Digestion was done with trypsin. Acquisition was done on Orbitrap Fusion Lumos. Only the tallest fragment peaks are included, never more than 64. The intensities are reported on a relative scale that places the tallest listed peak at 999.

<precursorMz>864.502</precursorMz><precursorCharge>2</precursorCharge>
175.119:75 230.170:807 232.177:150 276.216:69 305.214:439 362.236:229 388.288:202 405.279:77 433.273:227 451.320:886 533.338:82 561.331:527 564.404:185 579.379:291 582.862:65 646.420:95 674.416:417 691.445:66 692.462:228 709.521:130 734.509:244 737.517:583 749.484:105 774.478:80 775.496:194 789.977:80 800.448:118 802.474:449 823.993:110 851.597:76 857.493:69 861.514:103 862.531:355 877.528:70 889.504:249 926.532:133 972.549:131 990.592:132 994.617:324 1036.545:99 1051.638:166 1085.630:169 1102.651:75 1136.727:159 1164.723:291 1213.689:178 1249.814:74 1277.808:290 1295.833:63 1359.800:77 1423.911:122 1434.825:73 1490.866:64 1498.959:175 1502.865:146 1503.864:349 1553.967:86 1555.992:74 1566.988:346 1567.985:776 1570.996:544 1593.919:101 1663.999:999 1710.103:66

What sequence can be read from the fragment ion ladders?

The precursor's neutral mass is 1726.989 Da, given m/z 864.502 and charge 2+.

In the y series, reading runs from the C-terminus and begins at water plus a proton (19.018):
y1 451.320: +432.302 = K(+304.21)
y2 579.379: +128.059 = Q
y3 692.462: +113.083 = L/I
y5 926.532: +234.070 = possibly M(+15.99) + S
The gap from the last y ion to the whole peptide (MH+) is 801.46, which corresponds to unidentified residues

Stepping through the b ions from the N-terminus, beginning from a proton (1.007):
b1 362.236: +361.229 = G with the terminal +304.21
b2 433.273: +71.037 = A
b3 561.331: +128.058 = Q
b4 674.416: +113.085 = L/I
b5 802.474: +128.058 = Q
b6 889.504: +87.030 = S
b7 1036.545: +147.041 = M(+15.99)
MH+ minus water minus the last b ion: 673.44 = unidentified residues

The match is the peptide (tmtpro)-GAQLQSM(ox)LQK(tmtpro). Its calculated mass is 1726.990 Da. The masses do not tell L from I, so that choice is not read from the ladders.

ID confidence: very high, 99%
Peak assignments: {"305.214": "intact tag", "362.236": "b1", "405.279": "a2", "433.273": "b2", "451.320": "y1", "533.338": "a3", "561.331": "b3", "579.379": "y2", "646.420": "a4", "674.416": "b4", "692.462": "y3", "774.478": "a5", "775.496": "y4-CH4SO", "802.474": "b5", "861.514": "a6", "862.531": "y5-CH4SO", "889.504": "b6", "926.532": "y5", "972.549": "b7-CH4SO", "990.592": "y6-CH4SO", "1036.545": "b7", "1085.630": "b8-CH4SO", "1213.689": "b9-CH4SO"}